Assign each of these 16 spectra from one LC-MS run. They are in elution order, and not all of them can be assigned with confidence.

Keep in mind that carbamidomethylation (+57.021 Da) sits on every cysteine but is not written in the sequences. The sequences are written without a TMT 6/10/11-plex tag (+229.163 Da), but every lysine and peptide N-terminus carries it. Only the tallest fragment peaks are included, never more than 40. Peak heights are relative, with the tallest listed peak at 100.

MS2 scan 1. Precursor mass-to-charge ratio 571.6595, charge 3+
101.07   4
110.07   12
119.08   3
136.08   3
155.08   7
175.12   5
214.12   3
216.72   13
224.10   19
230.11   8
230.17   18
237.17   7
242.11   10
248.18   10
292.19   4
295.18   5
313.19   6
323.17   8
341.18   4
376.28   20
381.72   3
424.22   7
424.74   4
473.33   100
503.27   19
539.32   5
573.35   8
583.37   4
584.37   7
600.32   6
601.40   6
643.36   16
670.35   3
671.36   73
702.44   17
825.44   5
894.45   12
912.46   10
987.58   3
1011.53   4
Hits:
- NPTEAATAPASPK (0.85)
- anything else (0.15)
Calculated mass: 1711.9510 Da | Bonds covered: 3 of 12 | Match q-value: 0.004 | Protein's organism: Rattus norvegicus
Interpreted peaks:
230.17  cleaved tag
237.17  y2 2+
341.18  ATAP internal
376.28  y1
473.33  y2
643.36  a4
671.36  b4

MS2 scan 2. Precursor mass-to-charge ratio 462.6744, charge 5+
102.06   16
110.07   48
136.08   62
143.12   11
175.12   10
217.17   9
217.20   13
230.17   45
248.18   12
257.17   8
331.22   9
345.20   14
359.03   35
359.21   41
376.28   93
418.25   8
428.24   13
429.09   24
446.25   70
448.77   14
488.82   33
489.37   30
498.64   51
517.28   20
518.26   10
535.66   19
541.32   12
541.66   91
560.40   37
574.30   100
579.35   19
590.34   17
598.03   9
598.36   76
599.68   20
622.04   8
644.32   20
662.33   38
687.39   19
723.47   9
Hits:
- DTAGLECKPRPLHK (0.99)
Calculated mass: 2308.3294 Da | Bonds covered: 10 of 13 | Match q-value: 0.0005 | Protein's organism: Rattus norvegicus
Interpreted peaks:
102.06  immonium E
110.07  immonium H
230.17  cleaved tag
257.17  y2 2+
345.20  b1
376.28  y1
418.25  a2
428.24  b2-H2O
446.25  b2
488.82  y6 2+
498.64  y8 3+
517.28  b3
541.66  y9 3+
574.30  b4
579.35  y10 3+
598.36  y11 3+
599.68  b12 3+
622.04  y12 3+
687.39  b5
723.47  y4

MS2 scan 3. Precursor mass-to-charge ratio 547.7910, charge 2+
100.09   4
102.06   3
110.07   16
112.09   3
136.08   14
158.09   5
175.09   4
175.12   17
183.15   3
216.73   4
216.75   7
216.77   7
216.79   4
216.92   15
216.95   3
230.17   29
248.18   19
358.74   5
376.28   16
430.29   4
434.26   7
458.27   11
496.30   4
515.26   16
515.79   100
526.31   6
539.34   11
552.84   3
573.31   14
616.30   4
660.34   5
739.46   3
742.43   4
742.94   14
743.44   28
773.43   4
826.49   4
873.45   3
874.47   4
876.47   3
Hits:
- DIDSLM(ox)R (0.90)
Calculated mass: 1093.5641 Da | Bonds covered: 4 of 6 | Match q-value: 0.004 | Protein's organism: Rattus norvegicus
Interpreted peaks:
112.09  immonium R-NH3
158.09  y1-NH3
175.12  y1
230.17  cleaved tag
430.29  a2
458.27  y4-CH4SO
515.79  precursor-CH4SO 2+
573.31  b3
660.34  b4
773.43  b5

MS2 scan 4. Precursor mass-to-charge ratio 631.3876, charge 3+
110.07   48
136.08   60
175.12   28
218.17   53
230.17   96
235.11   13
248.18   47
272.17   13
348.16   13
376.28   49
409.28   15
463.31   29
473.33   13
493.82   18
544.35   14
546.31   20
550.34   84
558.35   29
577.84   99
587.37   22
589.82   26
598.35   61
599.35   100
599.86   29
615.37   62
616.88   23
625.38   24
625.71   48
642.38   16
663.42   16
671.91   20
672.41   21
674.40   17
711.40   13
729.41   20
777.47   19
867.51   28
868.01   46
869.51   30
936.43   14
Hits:
- KLTGQENISSK (0.99)
Calculated mass: 1891.1347 Da | Bonds covered: 6 of 10 | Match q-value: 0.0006
Interpreted peaks:
230.17  cleaved tag
376.28  y1
463.31  y2
493.82  b5 2+
550.34  y3
558.35  b6 2+
615.37  b7 2+
625.71  precursor-NH3 3+
663.42  y4
671.91  b8 2+
672.41  b8 2+ iso1
777.47  y5

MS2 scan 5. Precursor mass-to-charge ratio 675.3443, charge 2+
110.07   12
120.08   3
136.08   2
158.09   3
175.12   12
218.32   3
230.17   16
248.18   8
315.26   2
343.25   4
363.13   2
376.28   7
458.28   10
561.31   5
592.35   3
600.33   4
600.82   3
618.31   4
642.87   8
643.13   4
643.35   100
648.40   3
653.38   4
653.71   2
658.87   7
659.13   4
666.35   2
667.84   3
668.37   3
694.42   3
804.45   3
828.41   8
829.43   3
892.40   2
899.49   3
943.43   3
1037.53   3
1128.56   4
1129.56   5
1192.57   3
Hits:
- LDCPLAM(ox)ER (0.90)
Calculated mass: 1348.6682 Da | Bonds covered: 5 of 8 | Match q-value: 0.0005
Interpreted peaks:
158.09  y1-NH3
175.12  y1
230.17  cleaved tag
315.26  a1
343.25  b1
458.28  b2
618.31  b3
643.35  precursor-CH4SO 2+
666.35  precursor-H2O 2+
668.37  y6-CH4SO
828.41  y7-CH4SO
892.40  y7
899.49  b6
943.43  y8-CH4SO

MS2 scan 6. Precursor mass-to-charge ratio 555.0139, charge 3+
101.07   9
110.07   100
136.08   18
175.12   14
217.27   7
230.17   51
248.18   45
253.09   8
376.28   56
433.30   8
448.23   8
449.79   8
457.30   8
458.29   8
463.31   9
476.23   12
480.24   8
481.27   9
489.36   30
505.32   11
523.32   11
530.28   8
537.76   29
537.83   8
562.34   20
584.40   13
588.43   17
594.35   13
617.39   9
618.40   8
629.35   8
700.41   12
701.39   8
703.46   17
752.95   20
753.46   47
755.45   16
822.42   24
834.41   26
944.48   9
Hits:
- SLKEEIEK (0.90)
Calculated mass: 1662.0172 Da | Bonds covered: 4 of 7 | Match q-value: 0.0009 | Protein's organism: Rattus norvegicus
Interpreted peaks:
230.17  cleaved tag
376.28  y1
449.79  b4-H2O 2+
505.32  y2
523.32  b5 2+
617.39  y6 2+
618.40  y3

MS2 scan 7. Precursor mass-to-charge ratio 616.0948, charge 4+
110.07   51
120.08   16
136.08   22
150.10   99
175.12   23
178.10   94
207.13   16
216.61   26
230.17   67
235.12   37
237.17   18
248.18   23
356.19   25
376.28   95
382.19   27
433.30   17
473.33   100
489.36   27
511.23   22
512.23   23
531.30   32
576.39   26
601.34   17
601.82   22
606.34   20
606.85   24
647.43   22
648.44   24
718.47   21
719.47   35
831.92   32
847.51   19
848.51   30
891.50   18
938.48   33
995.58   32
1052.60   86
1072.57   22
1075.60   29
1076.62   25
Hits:
- SSVGINRPTM(ox)SASEVNIPK (0.60)
- anything else (0.40)
Interpreted peaks:
230.17  cleaved tag
237.17  y2 2+
376.28  y1
473.33  y2
831.92  b14 2+
938.48  b16 2+

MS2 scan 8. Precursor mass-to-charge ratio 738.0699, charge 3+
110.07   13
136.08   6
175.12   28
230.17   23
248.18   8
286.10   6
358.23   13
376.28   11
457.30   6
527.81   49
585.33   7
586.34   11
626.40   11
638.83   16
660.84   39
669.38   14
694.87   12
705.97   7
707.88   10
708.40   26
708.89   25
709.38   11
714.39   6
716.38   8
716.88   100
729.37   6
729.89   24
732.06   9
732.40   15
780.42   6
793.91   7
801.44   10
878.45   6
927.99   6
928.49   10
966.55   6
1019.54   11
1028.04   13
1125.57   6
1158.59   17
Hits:
- QVEAGSLEDAGSGRPQLLR (0.99)
Calculated mass: 2211.1810 Da | Bonds covered: 9 of 18 | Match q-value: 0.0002 | Protein's organism: Rattus norvegicus
Interpreted peaks:
175.12  y1
230.17  cleaved tag
358.23  b1
457.30  b2
527.81  y10 2+
585.33  y11 2+
586.34  b3
626.40  y5
714.39  b5
732.06  precursor-H2O 3+
732.40  precursor-NH3 3+
793.91  b14 2+
801.44  b6
878.45  y17 2+
927.99  y18 2+
928.49  y18 2+ iso1
966.55  y9-NH3
1019.54  b18 2+
1158.59  b9

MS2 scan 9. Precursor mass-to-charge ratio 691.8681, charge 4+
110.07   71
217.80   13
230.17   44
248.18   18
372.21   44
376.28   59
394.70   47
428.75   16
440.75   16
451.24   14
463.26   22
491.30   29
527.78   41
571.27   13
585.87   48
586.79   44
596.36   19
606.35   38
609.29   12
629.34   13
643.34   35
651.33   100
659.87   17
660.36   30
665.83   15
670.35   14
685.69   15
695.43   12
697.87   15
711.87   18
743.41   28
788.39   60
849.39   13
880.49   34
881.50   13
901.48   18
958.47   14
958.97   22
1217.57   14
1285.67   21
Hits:
- IKGDIGQPNDDDSAPLVHCVR (0.60)
- anything else (0.40)
Interpreted peaks:
110.07  immonium H
230.17  cleaved tag
440.75  y7 2+
571.27  y4
585.87  b7 2+
670.35  y5
880.49  y7

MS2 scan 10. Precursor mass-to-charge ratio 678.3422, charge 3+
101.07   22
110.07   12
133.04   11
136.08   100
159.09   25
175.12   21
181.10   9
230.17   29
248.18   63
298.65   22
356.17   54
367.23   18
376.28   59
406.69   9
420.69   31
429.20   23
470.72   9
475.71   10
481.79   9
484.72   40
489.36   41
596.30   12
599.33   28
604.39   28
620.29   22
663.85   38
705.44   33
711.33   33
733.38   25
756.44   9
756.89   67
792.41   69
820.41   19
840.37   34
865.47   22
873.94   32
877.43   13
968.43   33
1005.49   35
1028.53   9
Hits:
- ETCLSGQYCTDIK (0.99)
Calculated mass: 2032.0011 Da | Bonds covered: 10 of 12 | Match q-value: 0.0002 | Protein's organism: Rattus norvegicus
Interpreted peaks:
101.07  immonium Q
133.04  immonium C(cam)
136.08  immonium Y
230.17  cleaved tag
376.28  y1
489.36  y2
604.39  y3
620.29  b3
705.44  y4
733.38  b4
820.41  b5
865.47  y5
877.43  b6
1005.49  b7
1028.53  y6

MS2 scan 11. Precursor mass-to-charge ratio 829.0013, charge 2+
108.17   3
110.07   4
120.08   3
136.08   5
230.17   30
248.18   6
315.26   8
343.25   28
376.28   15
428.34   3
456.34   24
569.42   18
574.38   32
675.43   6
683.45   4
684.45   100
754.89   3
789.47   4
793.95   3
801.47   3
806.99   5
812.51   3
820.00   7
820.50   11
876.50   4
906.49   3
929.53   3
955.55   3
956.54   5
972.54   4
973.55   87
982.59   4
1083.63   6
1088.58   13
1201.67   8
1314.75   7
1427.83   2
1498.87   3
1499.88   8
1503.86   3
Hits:
- LLLDPSNTPTK (0.99)
Calculated mass: 1655.9864 Da | Bonds covered: 9 of 10 | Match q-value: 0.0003
Interpreted peaks:
230.17  cleaved tag
315.26  a1
343.25  b1
376.28  y1
428.34  a2
456.34  b2
569.42  b3
574.38  y3
675.43  y4
684.45  b4
789.47  y5
820.00  precursor-H2O 2+
820.50  precursor-H2O 2+ iso1
876.50  y6
973.55  y7
982.59  b7
1083.63  b8
1088.58  y8
1201.67  y9
1314.75  y10

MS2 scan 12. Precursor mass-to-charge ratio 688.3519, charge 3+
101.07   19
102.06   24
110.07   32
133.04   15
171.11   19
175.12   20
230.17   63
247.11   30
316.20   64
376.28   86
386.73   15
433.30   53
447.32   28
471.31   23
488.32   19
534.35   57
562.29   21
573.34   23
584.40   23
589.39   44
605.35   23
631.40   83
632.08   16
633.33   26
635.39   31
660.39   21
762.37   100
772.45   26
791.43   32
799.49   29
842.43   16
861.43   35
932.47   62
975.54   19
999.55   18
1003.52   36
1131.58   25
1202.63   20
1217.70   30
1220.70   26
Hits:
- TACAEVAQACHFLLSR (0.99)
Calculated mass: 2062.0291 Da | Bonds covered: 11 of 15 | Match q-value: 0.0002 | Protein's organism: Rattus norvegicus
Interpreted peaks:
101.07  immonium Q
102.06  immonium E
110.07  immonium H
133.04  immonium C(cam)
175.12  y1
230.17  cleaved tag
386.73  y6 2+
488.32  y4
562.29  b3
633.33  b4
635.39  y5
762.37  b5
772.45  y6
861.43  b6
932.47  b7
1003.52  y8
1131.58  b9
1202.63  y10
Probable co-eluting peptide: GIALWGGDK (2+, m/z 687.91): y1 376.28, b3 471.31, b4 584.40, y4 605.35, y5 791.43, y7 975.54, b8 999.55

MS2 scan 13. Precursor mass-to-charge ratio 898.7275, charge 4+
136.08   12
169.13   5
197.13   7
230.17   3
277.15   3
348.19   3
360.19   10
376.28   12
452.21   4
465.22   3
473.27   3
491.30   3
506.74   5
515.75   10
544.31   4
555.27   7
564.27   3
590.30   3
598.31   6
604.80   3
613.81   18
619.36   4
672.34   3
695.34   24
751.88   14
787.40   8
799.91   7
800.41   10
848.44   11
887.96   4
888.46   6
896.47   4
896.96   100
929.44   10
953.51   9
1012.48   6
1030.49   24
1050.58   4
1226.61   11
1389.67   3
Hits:
- SPEEGAETPVYLALLPPGAEGPHGQFVQDK (0.90)
Calculated mass: 3590.8663 Da | Bonds covered: 14 of 29 | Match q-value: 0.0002
Interpreted peaks:
136.08  immonium Y
169.13  PV-CO internal
197.13  PV internal
230.17  cleaved tag
277.15  YL internal
348.19  YLA internal
360.19  PVY internal
376.28  y1
452.21  PPGAE internal
473.27  PVYL internal
491.30  y2
544.31  PVYLA internal
598.31  y15 3+
619.36  y3
672.34  b4
799.91  y13 2+
800.41  b6
848.44  y14 2+
887.96  y15-H2O 2+
888.46  y15-NH3 2+
896.96  y15 2+
929.44  b7
953.51  y16 2+
1012.48  b8-H2O
1030.49  b8
1050.58  y7
1226.61  b10
1389.67  b11

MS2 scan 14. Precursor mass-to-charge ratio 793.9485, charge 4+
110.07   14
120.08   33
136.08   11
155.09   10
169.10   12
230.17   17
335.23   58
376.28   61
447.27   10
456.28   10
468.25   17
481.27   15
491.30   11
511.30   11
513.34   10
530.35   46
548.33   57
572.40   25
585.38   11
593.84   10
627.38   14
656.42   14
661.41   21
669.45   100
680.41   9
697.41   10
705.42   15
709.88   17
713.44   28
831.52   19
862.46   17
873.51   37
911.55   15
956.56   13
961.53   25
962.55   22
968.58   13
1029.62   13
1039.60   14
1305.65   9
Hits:
- LLEAGPTQFSTPLPSFTTVASEPPVK (0.90)
Calculated mass: 3171.7473 Da | Bonds covered: 9 of 25 | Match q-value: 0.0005 | Protein's organism: Rattus norvegicus
Interpreted peaks:
120.08  immonium F
230.17  cleaved tag
335.23  y4 2+
376.28  y1
572.40  y3
585.38  b3
656.42  b4
669.45  y4
713.44  b5
911.55  b7
956.56  y7
1039.60  b8

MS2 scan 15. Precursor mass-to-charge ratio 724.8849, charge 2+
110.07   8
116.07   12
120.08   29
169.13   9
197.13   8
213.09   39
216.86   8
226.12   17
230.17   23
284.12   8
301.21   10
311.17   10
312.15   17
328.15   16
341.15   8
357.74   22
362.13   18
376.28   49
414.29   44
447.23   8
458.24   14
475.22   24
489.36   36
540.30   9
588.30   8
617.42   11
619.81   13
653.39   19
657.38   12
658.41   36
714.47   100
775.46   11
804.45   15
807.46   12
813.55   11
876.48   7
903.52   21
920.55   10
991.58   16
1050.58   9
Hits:
- QALDFVFAPDP (0.95)
Calculated mass: 1447.7550 Da | Bonds covered: 6 of 10 | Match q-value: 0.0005
Interpreted peaks:
116.07  y1
120.08  immonium F
213.09  y2-H2O
230.17  cleaved tag
284.12  APD internal
328.15  y3
447.23  ALDF internal
657.38  b4
804.45  b5
903.52  b6
1050.58  b7

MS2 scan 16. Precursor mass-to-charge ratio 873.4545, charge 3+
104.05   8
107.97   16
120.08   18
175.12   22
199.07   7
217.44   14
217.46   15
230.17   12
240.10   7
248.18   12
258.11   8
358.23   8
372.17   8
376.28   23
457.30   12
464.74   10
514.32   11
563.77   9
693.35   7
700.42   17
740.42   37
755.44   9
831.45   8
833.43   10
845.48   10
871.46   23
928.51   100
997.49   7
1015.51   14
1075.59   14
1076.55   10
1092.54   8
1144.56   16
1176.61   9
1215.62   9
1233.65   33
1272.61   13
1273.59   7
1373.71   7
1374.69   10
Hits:
- QVGPEMGSEQLGTFPMPILMAR (0.99)
Calculated mass: 2617.3269 Da | Bonds covered: 14 of 21 | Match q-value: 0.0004 | Protein's organism: Rattus norvegicus
Interpreted peaks:
104.05  immonium M
120.08  immonium F
175.12  y1
230.17  cleaved tag
240.10  EQ-H2O internal
258.11  EQ internal
358.23  b1
457.30  b2
514.32  b3
700.42  y6
740.42  b5
831.45  y7
871.46  b6
928.51  y8
997.49  b8-H2O
1015.51  b8
1075.59  y9
1144.56  b9
1233.65  y11
1272.61  b10

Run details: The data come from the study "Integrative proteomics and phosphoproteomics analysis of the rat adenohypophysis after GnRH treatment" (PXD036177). Derived from Rattus norvegicus. The protein sample was treated with trypsin for digestion. Note that the data were acquired on Q Exactive HF with HCD fragmentation.